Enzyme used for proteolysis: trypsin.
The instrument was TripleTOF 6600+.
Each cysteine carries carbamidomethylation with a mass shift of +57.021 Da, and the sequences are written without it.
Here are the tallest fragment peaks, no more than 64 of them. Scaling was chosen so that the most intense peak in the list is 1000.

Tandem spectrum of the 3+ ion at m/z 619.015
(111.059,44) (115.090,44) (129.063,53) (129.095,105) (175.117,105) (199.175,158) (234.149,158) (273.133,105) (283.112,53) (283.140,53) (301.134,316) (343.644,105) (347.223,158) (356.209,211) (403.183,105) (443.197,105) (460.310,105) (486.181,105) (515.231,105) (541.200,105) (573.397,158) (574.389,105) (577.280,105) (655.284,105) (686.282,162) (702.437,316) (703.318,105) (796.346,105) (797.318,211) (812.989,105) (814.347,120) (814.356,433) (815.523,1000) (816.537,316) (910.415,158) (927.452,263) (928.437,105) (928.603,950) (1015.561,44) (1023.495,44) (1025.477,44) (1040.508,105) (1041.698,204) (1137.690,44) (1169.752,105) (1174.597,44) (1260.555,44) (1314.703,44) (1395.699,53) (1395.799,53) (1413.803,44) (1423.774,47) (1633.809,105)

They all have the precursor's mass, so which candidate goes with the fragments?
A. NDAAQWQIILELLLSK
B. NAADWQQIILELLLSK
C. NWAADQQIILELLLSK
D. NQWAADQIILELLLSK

C, peptide NWAADQQIILELLLSK. Matches among the b and y ions: 13 for A, 13 for B, 15 for C and 13 for D.

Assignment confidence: 99%
Interpreted peaks: y7 at 815.523, y8 at 928.603, b2 at 301.134, y6 at 702.437, b7-NH3 at 797.318, y9 at 1041.698, b6 at 686.282, y2 at 234.149, y3 at 347.223, y5 at 573.397, b8-NH3 at 910.415, b7 at 814.347, a2 at 273.133, b4 at 443.197, y4 at 460.310, b5-NH3 at 541.200, b7-H2O at 796.346, b9 at 1040.508, y10 at 1169.752, b12 at 1395.699, y12-NH3 at 1395.799, b9-NH3 at 1023.495